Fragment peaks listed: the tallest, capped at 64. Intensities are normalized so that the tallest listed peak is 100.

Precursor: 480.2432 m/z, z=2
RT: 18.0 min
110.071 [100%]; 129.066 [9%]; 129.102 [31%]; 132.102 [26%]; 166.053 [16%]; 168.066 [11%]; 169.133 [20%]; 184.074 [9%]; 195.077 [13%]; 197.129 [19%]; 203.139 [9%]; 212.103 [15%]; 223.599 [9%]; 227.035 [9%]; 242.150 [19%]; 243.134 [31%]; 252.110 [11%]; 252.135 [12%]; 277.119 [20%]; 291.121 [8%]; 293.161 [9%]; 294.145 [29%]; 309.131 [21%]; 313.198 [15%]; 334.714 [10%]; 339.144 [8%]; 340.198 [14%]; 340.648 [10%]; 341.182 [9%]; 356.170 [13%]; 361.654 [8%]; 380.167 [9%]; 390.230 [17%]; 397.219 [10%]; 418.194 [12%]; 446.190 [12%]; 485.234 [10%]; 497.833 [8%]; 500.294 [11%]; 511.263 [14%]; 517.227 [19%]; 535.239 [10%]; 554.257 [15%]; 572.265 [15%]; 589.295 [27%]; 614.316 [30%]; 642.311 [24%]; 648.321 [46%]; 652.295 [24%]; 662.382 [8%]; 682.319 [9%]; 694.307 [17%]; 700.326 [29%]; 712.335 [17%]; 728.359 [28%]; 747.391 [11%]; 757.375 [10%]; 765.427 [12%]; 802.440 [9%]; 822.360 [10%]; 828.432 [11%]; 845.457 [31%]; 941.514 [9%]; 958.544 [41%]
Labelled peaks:
y2-NH3	243.134
b7	700.326
y1	132.102
y2-H2O	242.150
b6	572.265
b6-H2O	554.257
b5	485.234
b7-H2O	682.319
b3	341.182
Interpretation: KPDGSSQQL (90%)
Modifications: none; Precursor mass error: -0.1 ppm; Share of listed intensity explained: 15%; Protein's organism: Homo sapiens
Likely also present: NPVHNGHAL, charge 2, m/z 479.75; its peaks: y2 203.139, b2 212.103, y3 340.198, y4 397.219, y5 511.263, y6 648.321, y7 747.391

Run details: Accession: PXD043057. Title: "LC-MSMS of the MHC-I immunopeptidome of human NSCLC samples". Sample origin: Homo sapiens. Experimental condition: material: lung tumor tissue; clinical group: non-small cell lung carcinoma; extract: MHC class I immunoprecipitation (W6/32), eluted peptides. Prep note: protease digestion skipped. Acquisition instrument: orbitrap.